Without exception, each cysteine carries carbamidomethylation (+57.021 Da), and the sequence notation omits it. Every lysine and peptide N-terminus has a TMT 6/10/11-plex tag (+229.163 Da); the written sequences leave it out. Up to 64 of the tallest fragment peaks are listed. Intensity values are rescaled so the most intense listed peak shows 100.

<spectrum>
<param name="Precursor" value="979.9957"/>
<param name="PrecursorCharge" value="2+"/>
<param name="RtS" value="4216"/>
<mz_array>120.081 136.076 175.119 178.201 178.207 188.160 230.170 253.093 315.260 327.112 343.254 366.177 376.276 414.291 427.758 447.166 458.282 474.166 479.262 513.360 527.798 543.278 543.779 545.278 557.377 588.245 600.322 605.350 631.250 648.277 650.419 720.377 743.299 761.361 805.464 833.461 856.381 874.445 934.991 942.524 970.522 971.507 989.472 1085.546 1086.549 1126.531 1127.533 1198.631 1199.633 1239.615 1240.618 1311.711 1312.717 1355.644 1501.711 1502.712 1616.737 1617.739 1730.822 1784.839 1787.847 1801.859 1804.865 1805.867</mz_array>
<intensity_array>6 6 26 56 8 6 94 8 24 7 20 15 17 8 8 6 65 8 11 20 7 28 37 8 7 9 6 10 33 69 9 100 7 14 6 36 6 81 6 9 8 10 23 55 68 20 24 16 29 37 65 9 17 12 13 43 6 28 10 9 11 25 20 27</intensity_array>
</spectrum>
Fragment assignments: 120.081: F immonium, 175.119: y1, 230.170: tag ion, 253.093: internal HD, 315.260: a1, 343.254: b1, 366.177: internal DLH, 447.166: y3-NH3, 458.282: b2, 474.166: internal PSCE, 479.262: internal LHDL, 543.278: b7(2+), 543.779: b7(2+) isotope, 605.350: b3, 631.250: y5-NH3, 648.277: y5, 720.377: b4, 761.361: y6, 805.464: a5, 833.461: b5, 874.445: y7, 942.524: a6, 970.522: b6, 989.472: y8, 1085.546: b7, 1086.549: b7 isotope, 1126.531: y9, 1127.533: y9 isotope, 1198.631: b8, 1239.615: y10, 1311.711: b9, 1501.711: y12, 1616.737: y13
Possible identities: {"IDFDLHDLIPSCER": "very high"}
Formula: C83[13C]4H136N21[15N]O27S
Calculated monoisotopic mass: 1957.9771 Da
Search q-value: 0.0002
Protein: Peroxisomal coenzyme A diphosphatase NUDT7 (Nudt7, Q99P30)
Residues: 212-225
Order not fixed by the main ion series: P10-E13

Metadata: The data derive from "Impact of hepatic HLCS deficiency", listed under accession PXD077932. The analysed material came from Mus musculus. Digest: trypsin. The spectra come from Orbitrap Fusion Lumos, and fragmentation was by HCD.